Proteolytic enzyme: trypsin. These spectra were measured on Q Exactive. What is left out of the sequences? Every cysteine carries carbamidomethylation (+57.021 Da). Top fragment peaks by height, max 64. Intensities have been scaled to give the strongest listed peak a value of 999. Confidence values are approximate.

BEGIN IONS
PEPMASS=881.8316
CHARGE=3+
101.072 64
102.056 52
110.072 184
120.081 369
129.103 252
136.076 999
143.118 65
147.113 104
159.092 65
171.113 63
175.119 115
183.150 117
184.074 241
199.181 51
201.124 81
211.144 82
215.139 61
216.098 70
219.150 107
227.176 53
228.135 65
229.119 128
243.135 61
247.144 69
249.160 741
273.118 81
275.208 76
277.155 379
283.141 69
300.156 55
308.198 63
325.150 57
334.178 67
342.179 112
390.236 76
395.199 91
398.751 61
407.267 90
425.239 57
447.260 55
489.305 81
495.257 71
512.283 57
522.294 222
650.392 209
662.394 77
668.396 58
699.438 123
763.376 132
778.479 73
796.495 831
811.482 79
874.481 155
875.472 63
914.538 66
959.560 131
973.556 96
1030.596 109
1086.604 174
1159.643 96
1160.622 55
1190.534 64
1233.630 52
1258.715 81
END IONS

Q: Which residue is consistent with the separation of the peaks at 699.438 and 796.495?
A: Measured gap 97.057 versus residue mass 97.053: a match to proline (P).

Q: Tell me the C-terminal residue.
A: Lysine (K)

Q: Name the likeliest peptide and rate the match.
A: YLLGLNNLVSQGIVEAYPPLVDKK
Confidence: almost certain

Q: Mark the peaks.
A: 147.113 is y1 +K, 275.208 is y2 +K, 489.305 is y4 +VD, 699.438 is y6 +PL, 796.495 is y7 +P, 398.751 is y7²⁺, 959.560 is y8 +Y, 1030.596 is y9 +A, 1159.643 is y10 +E, 1258.715 is y11 +V, 277.155 is b2 +YL, 390.236 is b3 +L, 447.260 is b4 +G, 129.103 is y1-H2O, 778.479 is y7-H2O, 249.160 is a2, 143.118 is internal LG-CO, 171.113 is internal LG, 183.150 is internal PL-CO, 199.181 is internal LL-CO, 201.124 is internal VE-CO, 211.144 is internal PL, 216.098 is internal SQ, 227.176 is internal LL, 228.135 is internal LN, 229.119 is internal VE, 273.118 is internal SQG, 300.156 is internal VEA, 308.198 is internal PPL, 342.179 is internal LNN, 407.267 is internal PPLV, 425.239 is internal PLVD, 522.294 is internal PPLVD, 650.392 is internal PPLVDK, 101.072 is immonium Q, 102.056 is immonium E, 136.076 is immonium Y

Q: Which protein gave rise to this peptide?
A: Methionine aminopeptidase 2 (B7H23.090, Q7S7L7), residues 387 to 410.

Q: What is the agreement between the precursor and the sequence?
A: The error is +1.8 ppm relative to the theoretical m/z of 881.8301.